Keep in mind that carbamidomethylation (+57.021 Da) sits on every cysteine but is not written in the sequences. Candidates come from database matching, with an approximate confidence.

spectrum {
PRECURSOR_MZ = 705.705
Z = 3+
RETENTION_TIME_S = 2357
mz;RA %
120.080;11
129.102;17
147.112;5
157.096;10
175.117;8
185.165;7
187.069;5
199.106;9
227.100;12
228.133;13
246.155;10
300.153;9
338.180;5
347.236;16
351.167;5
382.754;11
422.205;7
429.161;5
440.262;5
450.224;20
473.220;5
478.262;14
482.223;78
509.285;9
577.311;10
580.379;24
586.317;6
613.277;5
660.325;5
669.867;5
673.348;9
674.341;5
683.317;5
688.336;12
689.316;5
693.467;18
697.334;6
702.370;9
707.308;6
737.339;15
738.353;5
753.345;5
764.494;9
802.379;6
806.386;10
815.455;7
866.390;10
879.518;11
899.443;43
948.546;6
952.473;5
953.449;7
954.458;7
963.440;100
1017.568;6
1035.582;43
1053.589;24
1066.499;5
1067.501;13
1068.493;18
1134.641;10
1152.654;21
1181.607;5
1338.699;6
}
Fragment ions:
147.112	y1 +K
351.167	y3 +GM(ox)
422.205	y4 +A
737.339	y7 +SDL
866.390	y8 +E
963.440	y9 +P
482.223	y9++
580.379	b6
693.467	b7 +I
347.236	b7++
764.494	b8 +A
382.754	b8++
879.518	b9 +D
440.262	b9++
1053.589	b11 +SS
1152.654	b12 +V
129.102	y1-H2O
586.317	y6-CH4SO
673.348	y7-CH4SO
899.443	y9-CH4SO
450.224	y9-CH4SO++
473.220	y9-H2O++
120.080	b3-H2O++
948.546	b10-H2O
1035.582	b11-H2O
1134.641	b12-H2O
187.069	internal AD
199.106	internal PE-CO
227.100	internal PE
300.153	internal IAD
429.161	internal PESD
613.277	internal PESDLA
ID: KGAPIIIADSSVPESDLAGM(ox)K
Match confidence: 0.99
PTMs: oxidation on M20 | Elemental formula: C91H155N23O32S | Monoisotopic mass: 2114.0929 Da | Backbone bonds with an ion: 11 of 20 | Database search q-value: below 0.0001 | Species: Caenorhabditis elegans

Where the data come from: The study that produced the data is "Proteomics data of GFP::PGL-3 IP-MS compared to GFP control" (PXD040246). Sample species: Caenorhabditis elegans. Recorded for this sample: material: embryos; treatment: heat stress (26 °C); extract: GFP-Trap immunoprecipitation. Proteolysis: trypsin. The spectra come from Orbitrap Exploris 480, and fragmentation was by HCD.